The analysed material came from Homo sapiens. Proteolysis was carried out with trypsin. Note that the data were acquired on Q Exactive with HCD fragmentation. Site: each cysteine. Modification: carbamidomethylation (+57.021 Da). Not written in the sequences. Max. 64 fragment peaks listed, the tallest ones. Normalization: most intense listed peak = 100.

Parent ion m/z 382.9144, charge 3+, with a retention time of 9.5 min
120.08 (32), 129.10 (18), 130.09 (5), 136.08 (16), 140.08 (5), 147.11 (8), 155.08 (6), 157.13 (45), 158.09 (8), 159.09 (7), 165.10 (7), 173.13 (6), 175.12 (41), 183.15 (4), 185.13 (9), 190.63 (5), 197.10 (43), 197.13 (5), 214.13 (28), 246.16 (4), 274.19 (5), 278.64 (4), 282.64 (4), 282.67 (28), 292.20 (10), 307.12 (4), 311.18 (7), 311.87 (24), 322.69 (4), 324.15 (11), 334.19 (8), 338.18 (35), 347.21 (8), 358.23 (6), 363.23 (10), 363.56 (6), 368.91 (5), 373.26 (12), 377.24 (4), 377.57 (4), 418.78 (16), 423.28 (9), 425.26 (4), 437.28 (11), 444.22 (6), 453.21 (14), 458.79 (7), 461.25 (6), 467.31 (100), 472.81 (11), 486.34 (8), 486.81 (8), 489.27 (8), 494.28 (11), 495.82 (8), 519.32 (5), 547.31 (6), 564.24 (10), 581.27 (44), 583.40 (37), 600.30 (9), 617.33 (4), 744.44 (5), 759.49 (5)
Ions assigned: 158.09 [y1-NH3]; 175.12 [y1]; 197.10 [b2-NH3]; 214.13 [b2]; 274.19 [y2]; 282.67 [b5^2]; 292.20 [y5^2]; 311.18 [b3]; 311.87 [y8^3]; 322.69 [b6-NH3^2]; 373.26 [y3]; 377.24 [prec-NH3^3]; 418.78 [y7^2]; 437.28 [b8^2]; 458.79 [y8-NH3^2]; 467.31 [y8^2]; 486.34 [y4]; 486.81 [b9^2]; 547.31 [b5-NH3]; 583.40 [y5]
Proposed peptides:
#1 GRPPRPLVVR (99%)
Modified residues: none
Chemical formula: C51H91N19O11
Monoisotopic mass: 1145.7145 Da
Precursor error: +5.9 ppm
From protein: Prostate tumor-overexpressed gene 1 protein (PTOV1, Q86YD1)
Order taken from the database: G1-R2, P4-R5